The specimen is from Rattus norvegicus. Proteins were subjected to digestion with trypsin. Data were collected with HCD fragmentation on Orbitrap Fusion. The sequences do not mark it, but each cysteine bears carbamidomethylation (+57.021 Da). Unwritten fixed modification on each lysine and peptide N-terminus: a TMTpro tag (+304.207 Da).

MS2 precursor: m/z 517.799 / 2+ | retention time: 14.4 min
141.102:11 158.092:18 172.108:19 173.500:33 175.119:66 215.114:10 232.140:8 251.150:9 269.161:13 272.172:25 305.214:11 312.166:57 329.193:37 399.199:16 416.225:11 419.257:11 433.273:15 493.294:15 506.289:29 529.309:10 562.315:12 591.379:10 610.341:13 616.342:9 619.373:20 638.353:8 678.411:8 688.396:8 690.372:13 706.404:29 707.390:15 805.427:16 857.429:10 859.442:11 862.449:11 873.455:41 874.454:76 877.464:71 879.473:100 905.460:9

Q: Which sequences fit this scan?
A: NSISPGR
Conf.: confident, 99%

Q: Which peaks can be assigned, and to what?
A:
y1: 175.119
y2: 232.140
y3: 329.193
y4: 416.225
y5: 529.309
y6: 616.342
b1: 419.257
b2: 506.289
b3: 619.373
b4: 706.404
y1-NH3: 158.092
y2-NH3: 215.114
y3-NH3: 312.166
y4-NH3: 399.199
b4-H2O: 688.396
a3: 591.379
a4: 678.411
whole tag: 305.214

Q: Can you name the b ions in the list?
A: b1, b2, b3 and b4.

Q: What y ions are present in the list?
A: y1, y2, y3, y4, y5 and y6.

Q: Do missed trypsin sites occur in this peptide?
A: Missed sites: 0.